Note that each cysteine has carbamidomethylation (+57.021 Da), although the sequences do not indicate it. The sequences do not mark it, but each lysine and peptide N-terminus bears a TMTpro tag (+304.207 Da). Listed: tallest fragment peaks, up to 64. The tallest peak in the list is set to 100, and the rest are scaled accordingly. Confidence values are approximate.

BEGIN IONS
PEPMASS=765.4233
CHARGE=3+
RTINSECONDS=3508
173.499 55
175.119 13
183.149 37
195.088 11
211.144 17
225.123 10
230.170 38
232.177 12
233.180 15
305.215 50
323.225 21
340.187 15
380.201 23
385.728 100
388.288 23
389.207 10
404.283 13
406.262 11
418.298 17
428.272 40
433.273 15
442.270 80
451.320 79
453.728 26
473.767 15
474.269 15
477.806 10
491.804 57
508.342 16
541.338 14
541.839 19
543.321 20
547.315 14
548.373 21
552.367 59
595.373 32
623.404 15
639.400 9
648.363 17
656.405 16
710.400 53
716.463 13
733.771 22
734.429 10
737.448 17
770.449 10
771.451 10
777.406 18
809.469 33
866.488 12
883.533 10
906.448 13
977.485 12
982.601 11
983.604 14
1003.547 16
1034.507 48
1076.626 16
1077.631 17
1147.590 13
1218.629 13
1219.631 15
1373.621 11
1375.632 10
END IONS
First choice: QNTEEAGLAPLENATK - 0.99
Mods: only the fixed ones; Formula: C86[13C]14H166N22[15N]4O34; Calculated mass: 2293.2411 Da; Precursor mass error: +3.0 ppm; Matched intensity: 31%; Cleavages seen: 14 of 15; From protein: CDC16 cell division cycle 16 homolog (S. cerevisiae) (Cdc16, Q4V884); Position in protein: 573-588; Species: Rattus norvegicus; Observed mass: 2293.248 Da
Fragment annotation:
451.320	y1
552.367	y2
305.215	tag ion
1034.507	b7
777.406	b4
737.448	y4
648.363	b3
1077.631	y7 13C
1076.626	y7
340.187	PLE internal
433.273	b1
623.404	y3
1219.631	b9 13C
547.315	b2
1147.590	b8
1218.629	b9
906.448	b5
866.488	y5
977.485	b6

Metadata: Organism(s): Rattus norvegicus. Sample details: material: whole brain. Digest: trypsin. These are HCD spectra acquired on Orbitrap Fusion.